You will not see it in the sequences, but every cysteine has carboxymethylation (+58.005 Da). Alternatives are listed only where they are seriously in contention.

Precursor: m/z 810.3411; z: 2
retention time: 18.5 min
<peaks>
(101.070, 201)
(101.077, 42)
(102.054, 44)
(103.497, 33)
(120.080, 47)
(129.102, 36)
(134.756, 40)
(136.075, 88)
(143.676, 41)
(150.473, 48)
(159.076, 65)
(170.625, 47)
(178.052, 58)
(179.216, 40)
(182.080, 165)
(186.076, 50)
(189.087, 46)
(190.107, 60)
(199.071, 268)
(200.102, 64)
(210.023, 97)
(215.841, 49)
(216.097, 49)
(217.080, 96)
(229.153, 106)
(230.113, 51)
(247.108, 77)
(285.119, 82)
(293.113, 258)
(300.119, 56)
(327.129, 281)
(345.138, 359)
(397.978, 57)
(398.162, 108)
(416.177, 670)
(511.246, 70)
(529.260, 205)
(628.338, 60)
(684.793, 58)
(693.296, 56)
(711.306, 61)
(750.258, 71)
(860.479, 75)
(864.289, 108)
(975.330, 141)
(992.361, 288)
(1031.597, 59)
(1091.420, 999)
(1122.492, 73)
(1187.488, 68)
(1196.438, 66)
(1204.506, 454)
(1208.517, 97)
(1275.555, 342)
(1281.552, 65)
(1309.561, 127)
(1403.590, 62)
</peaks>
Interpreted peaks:
101.070,immonium Q
102.054,immonium E
136.075,immonium Y
182.080,y1
189.087,a2
199.071,b2-H2O
200.102,internal-QA
217.080,b2
230.113,internal-TQ
293.113,y2-H2O
327.129,b3-H2O
345.138,b3
398.162,b4-H2O
416.177,b4
511.246,b5-H2O
529.260,b5
628.338,b6
750.258,y6
864.289,y7
975.330,y8-NH3
992.361,y8
1091.420,y9
1187.488,y10-NH3
1204.506,y10
1208.517,b11
1275.555,y11
1309.561,b12
1403.590,y12
Putative peptide: DTQAIVQNNDSTEY with a sodium ion in place of a proton (+21.982 Da) (unlocalised), probability 90%
Protein match: Alpha-lactalbumin (LALBA, P00711)
Location: 56-69
Precursor neutral mass: 1618.668 Da

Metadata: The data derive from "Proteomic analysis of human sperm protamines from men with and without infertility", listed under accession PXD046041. Organism: Homo sapiens. The enzyme used for digestion was chymotrypsin. MS instrument: Orbitrap Fusion Lumos.